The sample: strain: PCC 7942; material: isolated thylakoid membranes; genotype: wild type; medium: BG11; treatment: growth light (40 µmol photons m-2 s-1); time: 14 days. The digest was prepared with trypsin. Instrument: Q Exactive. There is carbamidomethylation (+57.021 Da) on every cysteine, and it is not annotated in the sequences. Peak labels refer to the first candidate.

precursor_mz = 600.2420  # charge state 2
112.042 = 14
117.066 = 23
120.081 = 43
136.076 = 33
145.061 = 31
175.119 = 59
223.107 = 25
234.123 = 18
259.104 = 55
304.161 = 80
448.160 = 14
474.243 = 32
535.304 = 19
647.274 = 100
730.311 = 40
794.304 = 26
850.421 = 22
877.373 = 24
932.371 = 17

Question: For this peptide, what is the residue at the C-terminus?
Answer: R, that is, arginine.

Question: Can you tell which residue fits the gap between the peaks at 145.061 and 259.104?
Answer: The step is 114.043; asparagine (N) has residue mass 114.043 and matches it.

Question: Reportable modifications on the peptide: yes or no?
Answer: The answer is yes: oxidation on M5.

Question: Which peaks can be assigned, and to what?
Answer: a2 (117.066); F immonium (120.081); b2 (145.061); y1 (175.119); b3 (259.104); y2 (304.161); y6 (647.274); y7-CH4SO (730.311); y7 (794.304)

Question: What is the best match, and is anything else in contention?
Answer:
- SGNFM[+15.9949]GGNDER	almost certain, 99%

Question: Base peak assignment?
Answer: The identity of the m/z 647.274 peak is y6: the last 6 residues (GGNDER), charge 1+.

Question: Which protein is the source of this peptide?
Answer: ATP-dependent zinc metalloprotease FtsH (ftsH, Q31NM5), residues 279 to 289 (other genes whose proteins hold it: 1).